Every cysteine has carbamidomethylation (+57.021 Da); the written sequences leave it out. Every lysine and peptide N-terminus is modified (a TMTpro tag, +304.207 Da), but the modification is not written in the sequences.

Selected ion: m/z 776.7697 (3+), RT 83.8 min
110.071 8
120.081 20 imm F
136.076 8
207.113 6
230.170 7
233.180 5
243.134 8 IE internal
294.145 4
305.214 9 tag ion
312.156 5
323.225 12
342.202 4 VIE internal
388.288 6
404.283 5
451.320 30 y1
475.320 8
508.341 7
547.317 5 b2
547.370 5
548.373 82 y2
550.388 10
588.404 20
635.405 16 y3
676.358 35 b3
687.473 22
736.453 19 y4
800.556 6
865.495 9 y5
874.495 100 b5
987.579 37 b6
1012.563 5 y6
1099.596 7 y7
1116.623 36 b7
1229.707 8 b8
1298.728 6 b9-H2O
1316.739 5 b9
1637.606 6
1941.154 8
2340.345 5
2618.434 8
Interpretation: NQEVVIEISFETSPK
ID confidence: firm
Calculated monoisotopic mass: 2327.2870 Da | Intensity explained: 72% | From protein: Leukotriene A-4 hydrolase (Lta4h, P30349) | Organism: Rattus norvegicus | Measured neutral mass: 2327.287 Da

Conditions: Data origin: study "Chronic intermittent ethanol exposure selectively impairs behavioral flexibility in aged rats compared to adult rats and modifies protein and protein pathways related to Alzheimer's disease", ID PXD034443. Species of origin: Rattus norvegicus. Experimental condition: material: hippocampus; time: aged (70 weeks old at start); tmt mix: ethanol gavage and water gavage rats; fraction: 23. Digested with trypsin. Instrument | Q Exactive HF.